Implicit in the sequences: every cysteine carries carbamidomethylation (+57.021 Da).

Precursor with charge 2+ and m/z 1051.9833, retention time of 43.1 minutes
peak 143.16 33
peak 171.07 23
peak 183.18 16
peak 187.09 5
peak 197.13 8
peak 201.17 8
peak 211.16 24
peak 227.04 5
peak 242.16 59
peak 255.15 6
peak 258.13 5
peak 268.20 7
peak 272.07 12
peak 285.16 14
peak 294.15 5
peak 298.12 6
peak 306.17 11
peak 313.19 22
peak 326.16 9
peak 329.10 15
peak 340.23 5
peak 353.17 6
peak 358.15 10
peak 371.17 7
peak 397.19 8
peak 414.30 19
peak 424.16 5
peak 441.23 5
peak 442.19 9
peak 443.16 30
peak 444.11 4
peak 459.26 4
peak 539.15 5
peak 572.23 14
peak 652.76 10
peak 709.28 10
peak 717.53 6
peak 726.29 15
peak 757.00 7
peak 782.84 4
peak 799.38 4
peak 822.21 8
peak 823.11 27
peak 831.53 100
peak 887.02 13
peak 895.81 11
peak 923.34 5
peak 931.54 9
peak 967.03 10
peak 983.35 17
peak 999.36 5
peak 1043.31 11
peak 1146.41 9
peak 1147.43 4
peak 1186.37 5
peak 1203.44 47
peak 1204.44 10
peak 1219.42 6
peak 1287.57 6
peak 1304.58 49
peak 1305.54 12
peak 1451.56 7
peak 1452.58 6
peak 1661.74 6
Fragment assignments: {"306.17": "y2 +RM", "443.16": "y3 +H", "572.23": "y4 +E", "709.28": "y5 +H", "983.35": "y7 +CN", "1146.41": "y8 +Y", "1203.44": "y9 +G", "1304.58": "y10 +T", "652.76": "y10²⁺", "1451.56": "y11 +F", "726.29": "y11²⁺", "782.84": "y12²⁺ +L", "1661.74": "y13 +P", "831.53": "y13²⁺", "895.81": "y14²⁺ +E", "931.54": "y15²⁺ +A", "967.03": "y16²⁺ +A", "171.07": "b2 +GI", "242.16": "b3 +A", "313.19": "b4 +A", "442.19": "b5 +E", "539.15": "b6 +P", "799.38": "b8 +LF", "1186.37": "y9-NH3", "1287.57": "y10-NH3", "887.02": "y14-H2O²⁺", "424.16": "b5-H2O", "143.16": "a2", "285.16": "a4", "414.30": "a5", "444.11": "y3 13C", "1147.43": "y8 13C", "1204.44": "y9 13C", "1305.54": "y10 13C", "1452.58": "y11 13C"}
Best match: GIAAEPLFTGYCNHEHRM
Confidence: secure
PTMs: only the fixed ones; Calculated monoisotopic mass: 2101.9462 Da; Precursor error: +2.8 ppm; Intensity explained: 71%; Cleavages seen: 14 of 17; Protein: Beta-hexosaminidase subunit beta (HEXB, Q29548); Neutral mass: 2101.952 Da; Order not shown by the fragments: G1-I2, C12-N13, R17-M18

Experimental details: The sample under study is from Sus scrofa domesticus. Cleavage enzyme: trypsin. Note that fragmentation was by HCD. Fragment tolerance: 0.5 m/z.